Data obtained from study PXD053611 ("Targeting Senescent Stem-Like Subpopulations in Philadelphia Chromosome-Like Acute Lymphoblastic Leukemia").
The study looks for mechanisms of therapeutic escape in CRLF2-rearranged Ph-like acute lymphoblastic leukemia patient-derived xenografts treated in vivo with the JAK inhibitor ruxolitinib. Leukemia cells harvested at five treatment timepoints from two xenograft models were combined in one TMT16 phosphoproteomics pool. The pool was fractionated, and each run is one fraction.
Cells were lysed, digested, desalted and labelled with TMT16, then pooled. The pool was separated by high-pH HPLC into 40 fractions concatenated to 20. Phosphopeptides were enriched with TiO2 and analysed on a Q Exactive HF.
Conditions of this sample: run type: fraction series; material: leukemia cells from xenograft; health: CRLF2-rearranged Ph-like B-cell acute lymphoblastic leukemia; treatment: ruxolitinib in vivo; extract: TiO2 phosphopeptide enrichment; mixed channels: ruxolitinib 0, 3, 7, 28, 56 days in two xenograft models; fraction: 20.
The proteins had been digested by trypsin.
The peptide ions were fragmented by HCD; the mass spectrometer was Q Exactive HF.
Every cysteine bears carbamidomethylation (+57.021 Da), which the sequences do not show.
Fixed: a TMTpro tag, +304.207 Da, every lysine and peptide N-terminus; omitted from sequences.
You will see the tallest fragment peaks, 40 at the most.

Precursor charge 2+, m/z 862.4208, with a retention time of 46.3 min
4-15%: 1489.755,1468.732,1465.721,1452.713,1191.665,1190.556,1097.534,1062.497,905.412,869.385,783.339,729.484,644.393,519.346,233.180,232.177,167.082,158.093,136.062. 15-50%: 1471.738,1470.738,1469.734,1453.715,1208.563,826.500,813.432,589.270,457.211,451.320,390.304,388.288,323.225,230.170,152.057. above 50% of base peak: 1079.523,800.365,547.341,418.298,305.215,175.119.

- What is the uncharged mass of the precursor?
  1722.827 Da, i.e. (m/z − 1.00728) × 2.

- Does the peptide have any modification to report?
  Yes, it has phosphorylation on S5.

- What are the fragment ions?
  * 175.119 = y1 +R
* 589.270 = y5
* 800.365 = y7 +PN
* 418.298 = b1 +I
* 547.341 = b2 +E
* 644.393 = b3 +P
* 158.093 = y1-NH3
* 783.339 = y7-NH3
* 869.385 = y8-H3PO4
* 1079.523 = y10-H3PO4
* 1208.563 = y11-H3PO4
* 826.500 = b5-H3PO4
* 390.304 = a1
* 519.346 = a2
* 813.432 = parent-H3PO4++
* 305.215 = intact tag

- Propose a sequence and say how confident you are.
  IEPIS(ph)PNGNQDR, confident

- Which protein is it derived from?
  human endogenous retrovirus K endopeptidase (gag, Q61213), residues 810 to 821.

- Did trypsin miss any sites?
  It has none.